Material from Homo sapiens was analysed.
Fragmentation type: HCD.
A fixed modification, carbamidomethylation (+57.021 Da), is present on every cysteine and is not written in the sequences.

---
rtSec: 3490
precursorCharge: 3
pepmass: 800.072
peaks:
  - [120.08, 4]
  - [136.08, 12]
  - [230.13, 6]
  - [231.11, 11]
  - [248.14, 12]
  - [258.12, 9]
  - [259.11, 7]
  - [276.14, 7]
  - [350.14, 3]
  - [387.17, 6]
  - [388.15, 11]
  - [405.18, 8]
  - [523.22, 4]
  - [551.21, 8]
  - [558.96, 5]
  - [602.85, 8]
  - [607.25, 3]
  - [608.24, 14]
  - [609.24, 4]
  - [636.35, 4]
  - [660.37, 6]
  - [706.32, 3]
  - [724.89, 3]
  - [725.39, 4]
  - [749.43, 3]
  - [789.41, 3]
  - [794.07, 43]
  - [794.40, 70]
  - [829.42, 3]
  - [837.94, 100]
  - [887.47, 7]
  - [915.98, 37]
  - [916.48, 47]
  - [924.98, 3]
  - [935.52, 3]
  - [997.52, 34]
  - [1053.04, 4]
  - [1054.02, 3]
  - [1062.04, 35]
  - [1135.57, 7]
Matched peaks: 636.35 -> y5; 749.43 -> y6; 935.52 -> y7; 602.85 -> y9++; 660.37 -> y10++; 724.89 -> y11++; 789.41 -> y12++; 837.94 -> y13++; 887.47 -> y14++; 915.98 -> y15++; 997.52 -> y16++; 1062.04 -> y17++; 1135.57 -> y18++; 276.14 -> b2; 405.18 -> b3; 829.42 -> y13-NH3++; 258.12 -> b2-H2O; 259.11 -> b2-NH3; 387.17 -> b3-H2O; 388.15 -> b3-NH3; 551.21 -> b4-NH3; 607.25 -> b5-H2O; 608.24 -> b5-NH3; 706.32 -> b6-H2O; 248.14 -> a2; 794.07 -> parent-H2O+++; 794.40 -> parent-NH3+++; 350.14 -> int(EYG); 120.08 -> Imm-F; 136.08 -> Imm-Y; 725.39 -> y11++ isotope; 916.48 -> y15++ isotope
Call: QFEYGVPEEDRIWLYLQGR 99%
Mods: none
Molecular formula: C111H160N28O32
Explained intensity: 93%